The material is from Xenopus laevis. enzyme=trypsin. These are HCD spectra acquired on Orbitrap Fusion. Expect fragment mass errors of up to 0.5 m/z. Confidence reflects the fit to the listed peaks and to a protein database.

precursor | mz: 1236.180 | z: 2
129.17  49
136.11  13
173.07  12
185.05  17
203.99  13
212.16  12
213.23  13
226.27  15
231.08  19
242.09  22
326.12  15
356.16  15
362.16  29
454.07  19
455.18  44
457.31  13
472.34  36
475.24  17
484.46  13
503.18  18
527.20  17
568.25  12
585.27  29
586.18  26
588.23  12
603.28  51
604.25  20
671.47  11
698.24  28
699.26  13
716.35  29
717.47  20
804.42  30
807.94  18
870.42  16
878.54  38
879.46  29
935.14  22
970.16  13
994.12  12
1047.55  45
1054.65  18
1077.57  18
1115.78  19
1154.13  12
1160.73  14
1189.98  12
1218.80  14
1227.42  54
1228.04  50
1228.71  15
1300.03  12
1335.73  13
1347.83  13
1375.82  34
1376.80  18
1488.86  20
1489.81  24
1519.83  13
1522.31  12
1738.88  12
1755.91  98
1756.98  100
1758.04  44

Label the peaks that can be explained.
y4+ 503.18, y6+ +LT 717.47, y7+ +S 804.42, y10+ +GAD 1047.55, y11+ +L 1160.73, y13+ +SQ 1375.82, y14+ +L 1488.86, y17+ +PGI 1755.91, y17++ 878.54, y18++ +L 935.14, y21++ +TEM 1115.78, b2+ +QI 242.09, b4+ +TE 472.34, b5+ +M 603.28, b6+ +L 716.35, b8+ +PG 870.42, y1-H2O+ 129.17, y17-NH3+ 1738.88, b3-NH3+ 326.12, b4-NH3+ 455.18, b5-H2O+ 585.27, b6-H2O+ 698.24, parent-H2O++ 1227.42, parent-NH3++ 1228.04, y13+ isotope 1376.80, y17+ isotope 1756.98

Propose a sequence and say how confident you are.
QITEMLPGILSQLGADSLTSLRK
Probability correct: 99%

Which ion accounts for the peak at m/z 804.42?
The peak at m/z 804.42 is the ion y7+, which here means the last 7 residues (SLTSLRK), charge 1+.

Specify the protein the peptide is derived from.
Transcription factor BTF3 homolog 4 (btf3l4, Q4KLF5), residues 93 to 115.